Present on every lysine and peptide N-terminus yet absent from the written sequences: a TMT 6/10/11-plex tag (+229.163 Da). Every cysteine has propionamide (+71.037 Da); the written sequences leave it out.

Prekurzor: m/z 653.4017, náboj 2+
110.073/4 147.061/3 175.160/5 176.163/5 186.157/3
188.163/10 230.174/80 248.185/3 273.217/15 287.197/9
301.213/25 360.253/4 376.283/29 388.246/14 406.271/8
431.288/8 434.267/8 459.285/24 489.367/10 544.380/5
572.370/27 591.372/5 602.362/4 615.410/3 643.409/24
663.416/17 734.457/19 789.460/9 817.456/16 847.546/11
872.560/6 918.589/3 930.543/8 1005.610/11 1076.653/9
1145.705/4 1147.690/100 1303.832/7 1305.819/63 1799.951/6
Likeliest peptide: ASALACLK [0.99]
Formula: C52[13C]8H106N12[15N]2O15S
Calculated monoisotopic mass: 1304.7892 Da
Backbone bonds with an ion: 7 of 7
From protein: Dihydrolipoyllysine-residue acetyltransferase component of pyruvate dehydrogenase complex, mitochondrial (Dlat, Q8BMF4)
Protein's organism: Mus musculus
Measured neutral mass: 1304.789 Da
Order not fixed by the main ion series: none
Fragment annotation: intact tag 230.174, precursor 1305.819, y1 376.283, b4 572.370, b1 301.213, b3 459.285, b5 643.409, y4 734.457, y3 663.416, b6 817.456, a1 273.217, b2 388.246, y7 1005.610, y5 847.546, y2 489.367, a6 789.460, a3 431.288, b7 930.543, a2 360.253, a5 615.410, y6 918.589

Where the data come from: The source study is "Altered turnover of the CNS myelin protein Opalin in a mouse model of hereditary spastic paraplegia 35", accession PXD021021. Species of origin: Mus musculus. Sample conditions: material: brain myelin; mixed conditions: wild type and FA2H knockout at 6, 13 and 17 months. Digestion of the proteins employed trypsin. Spectra from LTQ Orbitrap Velos. Where isotope peaks gave a fragment's charge, it was converted to its singly charged m/z.